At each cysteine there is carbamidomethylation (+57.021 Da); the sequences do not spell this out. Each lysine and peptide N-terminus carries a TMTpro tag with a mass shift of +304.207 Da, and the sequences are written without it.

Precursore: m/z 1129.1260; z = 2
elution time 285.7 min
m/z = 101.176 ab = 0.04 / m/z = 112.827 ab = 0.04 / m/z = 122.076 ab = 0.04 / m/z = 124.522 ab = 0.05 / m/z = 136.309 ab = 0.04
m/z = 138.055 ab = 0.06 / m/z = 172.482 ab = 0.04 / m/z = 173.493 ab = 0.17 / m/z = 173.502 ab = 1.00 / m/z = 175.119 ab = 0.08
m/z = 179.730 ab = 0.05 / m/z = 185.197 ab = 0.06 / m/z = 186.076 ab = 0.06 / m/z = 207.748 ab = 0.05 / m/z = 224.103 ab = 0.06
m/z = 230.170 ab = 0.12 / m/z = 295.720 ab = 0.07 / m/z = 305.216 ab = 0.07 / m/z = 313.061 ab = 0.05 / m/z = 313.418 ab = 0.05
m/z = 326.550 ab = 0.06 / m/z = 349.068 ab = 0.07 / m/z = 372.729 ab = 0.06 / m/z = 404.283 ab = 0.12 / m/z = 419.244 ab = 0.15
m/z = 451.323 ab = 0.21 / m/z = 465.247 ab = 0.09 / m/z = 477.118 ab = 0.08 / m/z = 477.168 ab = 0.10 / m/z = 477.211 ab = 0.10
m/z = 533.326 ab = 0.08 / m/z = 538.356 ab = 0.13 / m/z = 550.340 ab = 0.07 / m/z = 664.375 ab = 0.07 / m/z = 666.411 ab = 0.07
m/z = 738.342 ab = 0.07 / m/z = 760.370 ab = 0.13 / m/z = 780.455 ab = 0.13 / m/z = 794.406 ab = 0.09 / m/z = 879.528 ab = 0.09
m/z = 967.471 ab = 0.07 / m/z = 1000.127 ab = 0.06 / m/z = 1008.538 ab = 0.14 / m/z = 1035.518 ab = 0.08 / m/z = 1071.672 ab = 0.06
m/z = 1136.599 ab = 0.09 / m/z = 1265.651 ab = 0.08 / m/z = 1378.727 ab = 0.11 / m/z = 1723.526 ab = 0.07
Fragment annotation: 305.216 is cleaved tag; 451.323 is y1; 465.247 is b1; 538.356 is y2; 550.340 is a2; 666.411 is y3; 780.455 is y4; 794.406 is b4; 879.528 is y5; 1008.538 is b6; 1136.599 is b7; 1265.651 is b8; 1378.727 is b9
Interpretation: CITDTLQELVNQSK
Certainty: near certain, 99%
Close rivals: none
Chemical formula: C84[13C]14H167N21[15N]4O32S | Precursor mass error: +4.1 ppm | Cleavages seen: 10 of 13 | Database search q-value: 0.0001 | Precursor neutral mass: 2256.237 Da | Order taken from the database: I2-D4, T5-L6

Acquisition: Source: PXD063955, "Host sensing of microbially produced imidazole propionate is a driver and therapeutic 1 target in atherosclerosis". The specimen is from Mus musculus. Proteins were subjected to digestion with trypsin. How were the spectra acquired? On Orbitrap Fusion, using HCD.